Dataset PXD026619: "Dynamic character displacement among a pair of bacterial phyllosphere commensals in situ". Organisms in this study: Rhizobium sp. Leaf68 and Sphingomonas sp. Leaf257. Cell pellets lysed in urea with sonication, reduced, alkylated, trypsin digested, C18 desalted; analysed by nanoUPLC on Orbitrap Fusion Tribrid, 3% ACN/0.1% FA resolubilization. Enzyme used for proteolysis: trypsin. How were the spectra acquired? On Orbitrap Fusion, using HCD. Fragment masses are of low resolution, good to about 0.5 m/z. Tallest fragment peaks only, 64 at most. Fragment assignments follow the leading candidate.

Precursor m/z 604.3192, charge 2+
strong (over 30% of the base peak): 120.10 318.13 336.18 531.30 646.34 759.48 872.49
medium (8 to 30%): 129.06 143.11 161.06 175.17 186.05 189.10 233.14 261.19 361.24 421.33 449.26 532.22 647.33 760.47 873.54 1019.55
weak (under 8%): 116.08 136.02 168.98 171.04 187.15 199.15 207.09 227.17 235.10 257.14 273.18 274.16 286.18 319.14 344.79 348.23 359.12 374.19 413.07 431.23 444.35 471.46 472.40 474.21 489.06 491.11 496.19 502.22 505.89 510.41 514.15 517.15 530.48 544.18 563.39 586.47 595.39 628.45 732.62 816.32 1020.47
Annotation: y1 +R 175.17 | y3 +GE 361.24 | y4 +L 474.21 | y5 +G 531.30 | y6 +D 646.34 | y7 +L 759.48 | y8 +L 872.49 | y9 +F 1019.55 | y9++ 510.41 | b2 +TS 189.10 | b3 +F 336.18 | b4 +L 449.26 | y2-H2O 286.18 | b2-H2O 171.04 | b3-H2O 318.13 | b4-H2O 431.23 | a2 161.06 | a4 421.33 | parent-H2O++ 595.39 | imm F 120.10 | y5 isotope 532.22 | y6 isotope 647.33 | y7 isotope 760.47 | y8 isotope 873.54 | y9 isotope 1020.47
Plausible peptides:
1. TSFLLDGLGER [high]
Elemental formula: C53H86N14O18 | Calculated monoisotopic mass: 1206.6245 Da | Explained intensity: 75% | Protein match: Metallopeptidase TldD-related protein (N4G62_16195, A0ABU5LV29) | Residues: 263-273 | Residues the ladder does not order: T1-S2, G9-E10